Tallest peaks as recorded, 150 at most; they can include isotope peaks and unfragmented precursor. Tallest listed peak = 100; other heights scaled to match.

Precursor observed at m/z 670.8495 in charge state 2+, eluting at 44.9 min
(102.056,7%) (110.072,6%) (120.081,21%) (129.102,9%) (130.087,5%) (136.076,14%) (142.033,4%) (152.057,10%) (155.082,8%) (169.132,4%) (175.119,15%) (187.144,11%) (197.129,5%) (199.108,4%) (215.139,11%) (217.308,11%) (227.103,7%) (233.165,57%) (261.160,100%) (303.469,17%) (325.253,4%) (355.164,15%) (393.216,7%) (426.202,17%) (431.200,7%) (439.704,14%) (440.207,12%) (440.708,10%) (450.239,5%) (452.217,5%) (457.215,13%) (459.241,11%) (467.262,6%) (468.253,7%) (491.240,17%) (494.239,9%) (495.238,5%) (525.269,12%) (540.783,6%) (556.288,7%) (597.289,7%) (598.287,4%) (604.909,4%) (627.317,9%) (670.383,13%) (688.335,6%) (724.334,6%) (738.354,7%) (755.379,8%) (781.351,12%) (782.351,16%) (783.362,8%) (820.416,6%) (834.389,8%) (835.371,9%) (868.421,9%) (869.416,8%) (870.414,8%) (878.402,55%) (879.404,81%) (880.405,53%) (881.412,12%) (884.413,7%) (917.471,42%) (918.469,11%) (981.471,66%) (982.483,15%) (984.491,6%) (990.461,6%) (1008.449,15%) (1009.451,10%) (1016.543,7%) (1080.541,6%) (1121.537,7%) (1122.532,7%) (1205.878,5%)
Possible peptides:
1. IFVPEQAVYM[Oxidation]K (confidence 0.99)
PTMs: oxidation on M10
Molecular formula: C63H97N13O17S
Share of listed intensity explained: 47%
Cleavages seen: 7 of 10
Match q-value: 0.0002
Protein: Small ribosomal subunit protein eS19B (RpS19b, Q7KS38)
Fragment matches: 102.056 imm E | 120.081 imm F | 129.102 y1-H2O | 130.087 y1-NH3 | 136.076 imm Y | 233.165 a2 | 261.160 b2 | 355.164 internal PEQ | 393.216 y3-CH4SO | 426.202 internal PEQA | 457.215 y3 | 459.241 y8-CH4SO²⁺ | 491.240 y8²⁺ | 525.269 internal PEQAV | 556.288 y4 | 627.317 y5 | 688.335 internal PEQAVY | 738.354 y6-NH3 | 755.379 y6 | 820.416 y7-CH4SO | 884.413 y7 | 917.471 y8-CH4SO | 918.469 y8-CH4SO+i | 981.471 y8 | 982.483 y8+i | 1016.543 y9-CH4SO | 1080.541 y9

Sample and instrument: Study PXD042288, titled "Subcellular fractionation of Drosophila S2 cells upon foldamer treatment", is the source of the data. Organism of origin: Drosophila melanogaster. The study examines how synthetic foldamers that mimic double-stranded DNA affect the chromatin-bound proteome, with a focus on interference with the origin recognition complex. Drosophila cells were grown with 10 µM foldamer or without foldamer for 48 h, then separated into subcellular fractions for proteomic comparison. Proteolysis: trypsin. Note that the data were acquired on Q Exactive HF with HCD fragmentation.